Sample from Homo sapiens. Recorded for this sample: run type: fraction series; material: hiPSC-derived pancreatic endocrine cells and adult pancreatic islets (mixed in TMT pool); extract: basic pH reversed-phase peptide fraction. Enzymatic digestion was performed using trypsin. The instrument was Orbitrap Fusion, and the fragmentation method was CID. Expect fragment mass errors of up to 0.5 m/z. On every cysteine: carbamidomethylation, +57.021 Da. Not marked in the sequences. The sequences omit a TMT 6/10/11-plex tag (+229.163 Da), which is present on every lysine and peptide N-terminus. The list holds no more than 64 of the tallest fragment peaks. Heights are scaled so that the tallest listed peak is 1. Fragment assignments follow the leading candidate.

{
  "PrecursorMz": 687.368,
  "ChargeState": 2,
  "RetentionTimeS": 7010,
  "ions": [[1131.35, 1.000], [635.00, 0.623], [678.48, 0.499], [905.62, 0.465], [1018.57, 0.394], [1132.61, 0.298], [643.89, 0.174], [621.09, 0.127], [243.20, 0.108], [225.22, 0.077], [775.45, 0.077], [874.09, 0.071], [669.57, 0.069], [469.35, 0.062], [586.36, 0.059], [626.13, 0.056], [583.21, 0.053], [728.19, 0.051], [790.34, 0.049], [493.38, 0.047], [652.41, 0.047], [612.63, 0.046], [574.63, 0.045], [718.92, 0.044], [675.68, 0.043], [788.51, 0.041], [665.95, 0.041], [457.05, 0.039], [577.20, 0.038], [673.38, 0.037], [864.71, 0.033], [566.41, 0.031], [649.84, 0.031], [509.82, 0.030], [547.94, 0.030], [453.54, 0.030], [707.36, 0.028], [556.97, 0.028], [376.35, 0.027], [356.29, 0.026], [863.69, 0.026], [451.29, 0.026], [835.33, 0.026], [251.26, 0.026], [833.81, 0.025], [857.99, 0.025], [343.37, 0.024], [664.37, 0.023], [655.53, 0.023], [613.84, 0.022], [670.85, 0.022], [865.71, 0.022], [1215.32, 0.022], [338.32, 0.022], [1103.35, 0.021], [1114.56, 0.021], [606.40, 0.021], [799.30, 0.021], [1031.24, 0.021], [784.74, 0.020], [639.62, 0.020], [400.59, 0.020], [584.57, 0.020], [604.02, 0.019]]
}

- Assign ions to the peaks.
  1131.35: b8
635.00: b9^2
678.48: prec-H2O^2
905.62: b6
1018.57: b7
243.20: y2
225.22: y2-H2O
469.35: y4
586.36: b3
790.34: b5
788.51: y7
566.41: y5-H2O
356.29: y3
451.29: y4-H2O
343.37: b1
1114.56: b8-NH3

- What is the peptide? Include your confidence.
  INEGFDLLHS (prob. 99%)

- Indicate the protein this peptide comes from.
  Alcohol dehydrogenase 1A (ADH1A, P07327), residues 356 to 365; it is shared, with other genes numbering 1.

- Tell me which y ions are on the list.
  y2, y3, y4 and y7.

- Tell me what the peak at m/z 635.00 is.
  For m/z 635.00, the assignment is b9^2: the first 9 residues (INEGFDLLH), charge 2+.